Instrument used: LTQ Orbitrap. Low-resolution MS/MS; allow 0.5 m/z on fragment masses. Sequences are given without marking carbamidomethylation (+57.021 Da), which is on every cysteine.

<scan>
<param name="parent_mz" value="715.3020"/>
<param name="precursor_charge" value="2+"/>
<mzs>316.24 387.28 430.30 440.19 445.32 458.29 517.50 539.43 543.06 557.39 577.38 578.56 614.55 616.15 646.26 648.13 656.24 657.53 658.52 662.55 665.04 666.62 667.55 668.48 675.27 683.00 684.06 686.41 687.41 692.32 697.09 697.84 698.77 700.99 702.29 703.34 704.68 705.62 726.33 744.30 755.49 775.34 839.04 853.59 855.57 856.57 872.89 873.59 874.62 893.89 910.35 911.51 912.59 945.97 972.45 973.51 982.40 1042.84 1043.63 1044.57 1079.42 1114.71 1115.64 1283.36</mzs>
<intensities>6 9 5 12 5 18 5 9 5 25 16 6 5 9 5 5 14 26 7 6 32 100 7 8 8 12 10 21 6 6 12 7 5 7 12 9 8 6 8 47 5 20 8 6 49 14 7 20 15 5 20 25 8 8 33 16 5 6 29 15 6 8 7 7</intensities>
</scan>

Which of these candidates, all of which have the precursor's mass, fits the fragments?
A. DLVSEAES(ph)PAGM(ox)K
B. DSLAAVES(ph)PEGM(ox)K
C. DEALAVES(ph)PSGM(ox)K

The answer is DSLAAVES(ph)PEGM(ox)K, option B. Ion matches (b and y): 6 for A, 16 for B and 7 for C.

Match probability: 0.99
Fragment assignments: 316.24 = b3; 387.28 = b4; 430.30 = a5; 440.19 = b5-H2O; 458.29 = b5; 539.43 = b6-H2O; 557.39 = b6; 577.38 = y5; 578.56 = y5 isotope; 614.55 = y11++; 646.26 = y6-H3PO4; 666.62 = prec-H3PO4++; 668.48 = b7-H2O; 686.41 = b7; 687.41 = b7 isotope; 726.33 = y6-H2O; 744.30 = y6; 755.49 = b8-H3PO4; 775.34 = y7-H3PO4; 972.45 = y8; 973.51 = y8 isotope; 1043.63 = y9; 1044.57 = y9 isotope; 1079.42 = b10; 1114.71 = y10; 1115.64 = y10 isotope